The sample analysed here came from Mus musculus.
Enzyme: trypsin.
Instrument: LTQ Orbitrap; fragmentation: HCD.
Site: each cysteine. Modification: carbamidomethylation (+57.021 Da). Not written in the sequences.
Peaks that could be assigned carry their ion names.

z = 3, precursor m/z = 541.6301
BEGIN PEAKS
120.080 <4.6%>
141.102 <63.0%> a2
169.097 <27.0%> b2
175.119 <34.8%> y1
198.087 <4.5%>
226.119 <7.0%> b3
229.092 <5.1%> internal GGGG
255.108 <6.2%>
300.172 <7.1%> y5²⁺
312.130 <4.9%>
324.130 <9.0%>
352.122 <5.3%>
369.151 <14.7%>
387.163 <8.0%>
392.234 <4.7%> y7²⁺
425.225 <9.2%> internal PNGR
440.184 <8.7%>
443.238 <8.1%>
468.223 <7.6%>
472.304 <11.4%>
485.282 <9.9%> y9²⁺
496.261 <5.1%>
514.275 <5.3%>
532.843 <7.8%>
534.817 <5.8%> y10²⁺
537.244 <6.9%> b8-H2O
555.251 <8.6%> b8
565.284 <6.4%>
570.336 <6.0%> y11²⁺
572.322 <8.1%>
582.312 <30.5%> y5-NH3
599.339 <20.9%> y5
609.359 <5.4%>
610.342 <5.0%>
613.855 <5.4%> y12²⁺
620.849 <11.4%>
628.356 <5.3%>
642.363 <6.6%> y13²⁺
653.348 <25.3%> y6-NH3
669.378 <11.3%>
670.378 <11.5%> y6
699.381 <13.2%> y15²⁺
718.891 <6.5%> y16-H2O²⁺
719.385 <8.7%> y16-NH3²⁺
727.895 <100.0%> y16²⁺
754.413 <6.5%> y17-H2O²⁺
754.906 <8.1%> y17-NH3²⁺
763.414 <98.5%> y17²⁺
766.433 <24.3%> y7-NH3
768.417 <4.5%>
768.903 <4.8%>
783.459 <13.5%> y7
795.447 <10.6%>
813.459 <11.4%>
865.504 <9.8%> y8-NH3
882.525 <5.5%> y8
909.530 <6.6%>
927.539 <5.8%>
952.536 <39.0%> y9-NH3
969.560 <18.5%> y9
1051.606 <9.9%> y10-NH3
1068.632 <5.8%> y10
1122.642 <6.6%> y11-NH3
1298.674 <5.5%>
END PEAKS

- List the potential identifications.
  PAGGGGSAVSVLAPNGRR
Assignment confidence: high, 99%

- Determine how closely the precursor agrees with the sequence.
  The m/z calculates to 541.6289, so the error is +2.2 ppm.

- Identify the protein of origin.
  Tether containing UBX domain for GLUT4 (Aspscr1, Q8VBT9), residues 4 to 21.